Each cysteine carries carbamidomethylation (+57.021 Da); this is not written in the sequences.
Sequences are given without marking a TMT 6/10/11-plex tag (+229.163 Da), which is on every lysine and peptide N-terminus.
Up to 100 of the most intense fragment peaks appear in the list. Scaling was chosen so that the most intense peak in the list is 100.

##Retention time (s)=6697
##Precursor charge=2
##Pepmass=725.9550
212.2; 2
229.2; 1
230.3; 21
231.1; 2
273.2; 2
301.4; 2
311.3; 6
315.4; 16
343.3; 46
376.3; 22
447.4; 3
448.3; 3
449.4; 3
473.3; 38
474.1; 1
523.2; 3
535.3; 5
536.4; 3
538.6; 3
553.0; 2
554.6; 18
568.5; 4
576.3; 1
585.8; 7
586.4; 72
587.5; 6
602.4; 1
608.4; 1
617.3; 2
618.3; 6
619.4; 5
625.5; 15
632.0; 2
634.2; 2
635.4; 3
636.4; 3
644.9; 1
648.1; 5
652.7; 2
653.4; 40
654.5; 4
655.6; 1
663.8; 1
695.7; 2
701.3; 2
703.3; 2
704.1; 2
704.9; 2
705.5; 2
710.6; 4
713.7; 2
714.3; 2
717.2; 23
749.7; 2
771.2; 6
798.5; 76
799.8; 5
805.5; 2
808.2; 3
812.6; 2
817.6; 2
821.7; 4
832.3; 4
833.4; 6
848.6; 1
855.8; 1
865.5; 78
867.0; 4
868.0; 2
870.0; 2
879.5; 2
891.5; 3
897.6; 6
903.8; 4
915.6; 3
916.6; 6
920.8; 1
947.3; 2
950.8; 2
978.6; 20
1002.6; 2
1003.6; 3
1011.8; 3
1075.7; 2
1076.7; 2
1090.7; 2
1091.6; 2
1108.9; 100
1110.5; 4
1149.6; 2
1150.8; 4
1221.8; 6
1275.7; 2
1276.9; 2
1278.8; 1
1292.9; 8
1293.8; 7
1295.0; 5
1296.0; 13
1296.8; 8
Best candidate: LPNVPDLPK, 99%
Source protein: Translation initiation factor eIF2B subunit gamma (PAPYR_3727, A0ABQ8ULD3) | Protein positions: 32-40 | Taxon: Paratrimastix pyriformis | Measured neutral mass: 1449.895 Da | Order not fixed by the main ion series: P5-D6
Peak labels: 376.3 is y1+ | 473.3 is y2+ | 586.4 is y3+ | 798.5 is y5+ | 897.6 is y6+ | 1011.8 is y7+ | 1108.9 is y8+ | 343.3 is b1+ | 653.4 is b4+ | 865.5 is b6+ | 978.6 is b7+ | 1075.7 is b8+ | 568.5 is y3-H2O+ | 1090.7 is y8-H2O+ | 635.4 is b4-H2O+ | 315.4 is a1+ | 625.5 is a4+ | 554.6 is y8++ or b3+ | 717.2 is prec-H2O++ | 587.5 is y3+ M+1 | 654.5 is b4+ M+1 | 1076.7 is b8+ M+1

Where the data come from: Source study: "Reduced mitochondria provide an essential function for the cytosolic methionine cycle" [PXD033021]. Organism of origin: Paratrimastix pyriformis. Sample details: material: cells; tmt channels: differential centrifugation subcellular fractions (LOPIT). The proteins had been digested by trypsin. Tandem mass spectra were obtained on Orbitrap Fusion by means of CID fragmentation. Fragment m/z values are accurate only to about 0.5.